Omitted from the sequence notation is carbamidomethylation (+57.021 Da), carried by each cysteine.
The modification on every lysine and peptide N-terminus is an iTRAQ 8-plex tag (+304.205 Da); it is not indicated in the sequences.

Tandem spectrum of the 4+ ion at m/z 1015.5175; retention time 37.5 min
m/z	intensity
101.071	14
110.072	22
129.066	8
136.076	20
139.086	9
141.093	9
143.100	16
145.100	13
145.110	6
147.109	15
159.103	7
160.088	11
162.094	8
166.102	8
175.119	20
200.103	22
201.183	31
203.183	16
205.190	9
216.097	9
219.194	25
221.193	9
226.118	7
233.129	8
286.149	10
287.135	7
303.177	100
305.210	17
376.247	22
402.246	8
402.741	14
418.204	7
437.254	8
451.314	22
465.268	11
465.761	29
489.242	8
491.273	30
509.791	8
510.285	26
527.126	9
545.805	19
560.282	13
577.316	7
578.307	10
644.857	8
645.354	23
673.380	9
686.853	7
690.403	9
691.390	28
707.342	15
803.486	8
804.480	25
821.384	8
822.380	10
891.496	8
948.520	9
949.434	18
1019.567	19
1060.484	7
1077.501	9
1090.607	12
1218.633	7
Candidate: AN(deam)SLISGAAQAVYNKYPYTTQMQGANFAADQR (99%)
Mods: deamidation on N2; Calculated monoisotopic mass: 4058.0417 Da; Matched intensity: 51%; Bonds covered: 18 of 31; Protein: Phycocyanin alpha subunit (cpcA1, B0JHB6); Taxon: Microcystis aeruginosa
Peak assignments:
mz,ion
101.071,imm Q
129.066,internal GA
136.076,imm Y
175.119,y1
200.103,internal AQ
216.097,internal SGA
286.149,y2-NH3
287.135,internal SGAA
303.177,y2
305.210,cleaved tag
376.247,b1
418.204,y3
489.242,y4
491.273,b2
560.282,y5
578.307,b3
673.380,b4-H2O
691.390,b4
707.342,y6
804.480,b5
821.384,y7
891.496,b6
948.520,b7
949.434,y9
1019.567,b8
1060.484,y10-NH3
1077.501,y10
1090.607,b9

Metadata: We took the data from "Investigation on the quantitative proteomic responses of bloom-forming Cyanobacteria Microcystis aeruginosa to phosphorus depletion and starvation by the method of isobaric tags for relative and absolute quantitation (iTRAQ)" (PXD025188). Species of origin: Microcystis aeruginosa. Sample conditions: strain: FACHB-905; material: cells; medium: BG-11 with varied phosphorus; time: 7 days; mixed conditions: phosphorus 5.4 mg/L (2 replicates), 0.054 mg/L (3 replicates), 0 mg/L (3 replicates); fraction: SCX fraction 7. Protease for the digest: trypsin. The peptide ions were fragmented by HCD; the mass spectrometer was Q Exactive HF.